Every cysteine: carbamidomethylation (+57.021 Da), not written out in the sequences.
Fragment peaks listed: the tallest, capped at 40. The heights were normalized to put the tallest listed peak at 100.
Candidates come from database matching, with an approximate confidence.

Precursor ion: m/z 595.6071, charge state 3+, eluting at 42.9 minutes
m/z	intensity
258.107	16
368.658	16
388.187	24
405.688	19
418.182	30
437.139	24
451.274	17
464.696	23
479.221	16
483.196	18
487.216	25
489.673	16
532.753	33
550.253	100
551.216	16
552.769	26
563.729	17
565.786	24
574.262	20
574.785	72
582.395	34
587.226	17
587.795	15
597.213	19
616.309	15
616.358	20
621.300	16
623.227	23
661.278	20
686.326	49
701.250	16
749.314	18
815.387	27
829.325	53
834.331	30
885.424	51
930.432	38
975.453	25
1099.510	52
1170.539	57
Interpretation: VDVDDAADVAQHCEIK
ID confidence: 0.90
Formula: C73H117N21O29S
Theoretical neutral mass: 1783.8047 Da
Error: -2.9 ppm
Explained intensity: 30%
Cleavages seen: 5 of 15
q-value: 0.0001
Observed mass: 1783.799 Da
Peak labels: 686.33 y5+, 885.42 y7+, 550.25 y9++, 1170.54 y10+, 621.30 y11++, 1099.51 b11+, 258.11 internal DAA

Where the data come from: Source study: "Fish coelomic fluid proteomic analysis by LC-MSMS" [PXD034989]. Protease for the digest: trypsin. Instrument of acquisition: timsTOF Pro.